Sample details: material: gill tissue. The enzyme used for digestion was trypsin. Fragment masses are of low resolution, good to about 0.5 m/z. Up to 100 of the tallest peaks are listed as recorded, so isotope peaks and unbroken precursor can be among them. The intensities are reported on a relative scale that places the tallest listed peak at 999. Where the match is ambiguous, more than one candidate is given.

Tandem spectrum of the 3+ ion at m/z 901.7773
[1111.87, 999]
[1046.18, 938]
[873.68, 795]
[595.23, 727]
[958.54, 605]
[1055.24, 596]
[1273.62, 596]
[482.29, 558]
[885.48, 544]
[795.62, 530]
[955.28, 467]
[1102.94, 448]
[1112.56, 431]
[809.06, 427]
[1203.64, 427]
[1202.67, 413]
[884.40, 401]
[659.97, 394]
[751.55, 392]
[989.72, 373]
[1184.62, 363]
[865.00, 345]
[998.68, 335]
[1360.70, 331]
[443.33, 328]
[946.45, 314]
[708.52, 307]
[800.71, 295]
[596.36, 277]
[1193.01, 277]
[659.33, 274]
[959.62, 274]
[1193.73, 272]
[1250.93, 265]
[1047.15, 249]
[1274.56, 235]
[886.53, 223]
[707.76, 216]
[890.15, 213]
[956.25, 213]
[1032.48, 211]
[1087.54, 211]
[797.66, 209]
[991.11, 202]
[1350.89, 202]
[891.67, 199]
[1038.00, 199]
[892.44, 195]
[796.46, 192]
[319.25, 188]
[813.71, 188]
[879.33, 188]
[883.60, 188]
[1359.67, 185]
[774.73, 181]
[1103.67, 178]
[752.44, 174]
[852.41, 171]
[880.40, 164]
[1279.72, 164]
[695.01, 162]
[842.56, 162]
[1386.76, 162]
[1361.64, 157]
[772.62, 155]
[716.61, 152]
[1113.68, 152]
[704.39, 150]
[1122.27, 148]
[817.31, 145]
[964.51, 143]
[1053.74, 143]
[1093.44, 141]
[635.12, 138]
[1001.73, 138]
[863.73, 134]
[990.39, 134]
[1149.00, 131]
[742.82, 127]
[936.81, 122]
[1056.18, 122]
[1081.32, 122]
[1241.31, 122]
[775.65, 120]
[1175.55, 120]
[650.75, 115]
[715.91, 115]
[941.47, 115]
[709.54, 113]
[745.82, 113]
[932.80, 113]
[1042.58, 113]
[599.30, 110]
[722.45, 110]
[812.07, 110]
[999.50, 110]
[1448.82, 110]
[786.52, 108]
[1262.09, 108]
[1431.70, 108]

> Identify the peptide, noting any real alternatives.
AYIIDQAGNKNELADEYSIIYDGK (99%)

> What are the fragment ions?
y3 at 319.25, y4 at 482.29, y5 at 595.23, y6 at 708.52, y7 at 795.62, y8 at 958.54, y9 at 1087.54, y10 at 1202.67, y11 at 1273.62, y12 at 1386.76, y16++ at 936.81, y20++ at 1122.27, b6 at 704.39, b9 at 946.45, b12++ at 659.33, b13++ at 715.91, b14++ at 751.55, b15++ at 809.06, b16++ at 873.68, b17++ at 955.28, b18++ at 998.68, b19++ at 1055.24, b20++ at 1111.87, b22++ at 1250.93, y8-NH3 at 941.47, b4-H2O at 443.33, b19-H2O++ at 1046.18, y5 isotope at 596.36, y6 isotope at 709.54, y7 isotope at 796.46, y8 isotope at 959.62, y11 isotope at 1274.56